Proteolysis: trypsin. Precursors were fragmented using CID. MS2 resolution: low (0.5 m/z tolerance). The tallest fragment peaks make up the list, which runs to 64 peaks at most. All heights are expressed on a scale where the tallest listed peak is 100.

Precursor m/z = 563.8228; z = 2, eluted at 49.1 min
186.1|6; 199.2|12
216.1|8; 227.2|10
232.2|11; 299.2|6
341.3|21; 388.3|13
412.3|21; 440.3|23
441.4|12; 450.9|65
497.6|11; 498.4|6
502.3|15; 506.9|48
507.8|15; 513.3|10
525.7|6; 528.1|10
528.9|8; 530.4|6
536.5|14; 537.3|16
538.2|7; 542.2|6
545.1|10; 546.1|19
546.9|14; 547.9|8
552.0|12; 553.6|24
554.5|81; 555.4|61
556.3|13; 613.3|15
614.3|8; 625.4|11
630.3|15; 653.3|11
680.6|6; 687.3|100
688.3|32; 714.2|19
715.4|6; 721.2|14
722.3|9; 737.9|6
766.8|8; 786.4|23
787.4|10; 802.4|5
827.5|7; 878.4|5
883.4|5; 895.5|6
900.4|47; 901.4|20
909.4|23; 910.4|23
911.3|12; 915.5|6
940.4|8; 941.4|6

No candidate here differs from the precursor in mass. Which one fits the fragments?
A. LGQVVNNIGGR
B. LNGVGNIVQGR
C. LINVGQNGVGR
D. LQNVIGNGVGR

Best fit: C

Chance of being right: 90%
Interpreted peaks:
a(2) 199.2
b(2) 227.2
y(2) 232.2
b(3) 341.3
y(4) 388.3
a(4) 412.3
b(4) 440.3
y(9)^2+ 450.9
y(5) 502.3
precursor-H2O^2+ 554.5
y(6)-NH3 613.3
y(6)-NH3 isotope 614.3
b(6) 625.4
y(6) 630.3
y(7) 687.3
y(7) isotope 688.3
y(8) 786.4
y(8) isotope 787.4
b(9)-NH3 878.4
y(9)-NH3 883.4
b(9) 895.5
y(9) 900.4
y(9) isotope 901.4